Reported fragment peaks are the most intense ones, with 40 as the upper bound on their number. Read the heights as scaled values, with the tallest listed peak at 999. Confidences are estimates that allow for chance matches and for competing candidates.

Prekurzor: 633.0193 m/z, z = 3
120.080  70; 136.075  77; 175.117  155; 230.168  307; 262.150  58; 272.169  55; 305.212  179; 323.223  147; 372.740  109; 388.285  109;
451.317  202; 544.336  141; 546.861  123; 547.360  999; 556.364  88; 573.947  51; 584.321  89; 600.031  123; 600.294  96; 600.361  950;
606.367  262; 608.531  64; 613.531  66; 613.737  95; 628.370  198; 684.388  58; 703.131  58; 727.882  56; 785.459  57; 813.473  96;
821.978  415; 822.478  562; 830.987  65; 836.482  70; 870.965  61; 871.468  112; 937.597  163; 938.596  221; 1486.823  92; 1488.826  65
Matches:
* (tmtpro)-GIS(ph)PVVSEHRK(tmtpro) (confidence 0.90)
PTMs: a TMTpro tag on the N-terminus, phosphorylation on S3 and a TMTpro tag on K11; Molecular formula: C68[13C]14H140N19[15N]4O25P; Calculated mass: 1896.0479 Da; Precursor mass error: -6.3 ppm; Backbone bonds with an ion: 3 of 10; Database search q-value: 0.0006; Source protein: Ataxin-2 (ATXN2, Q99700); Taxon: Homo sapiens
Identified fragments:
  305.212 cleaved tag
  372.740 y3^2+
  451.317 y1
  544.336 b3-H3PO4
  600.361 parent-H3PO4^3+
  628.370 y8^2+

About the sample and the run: Species listed for the study: Homo sapiens and Bos taurus. Conditions of this sample: strain: Expi293; material: cell line tryptic peptides; treatment: pooled quench conditions; extract: phosphopeptide enriched (Zr IMAC); pooled channels: Tris, hydroxylamine, methylamine quench. For digestion, trypsin was used. These are HCD spectra acquired on Orbitrap Ascend.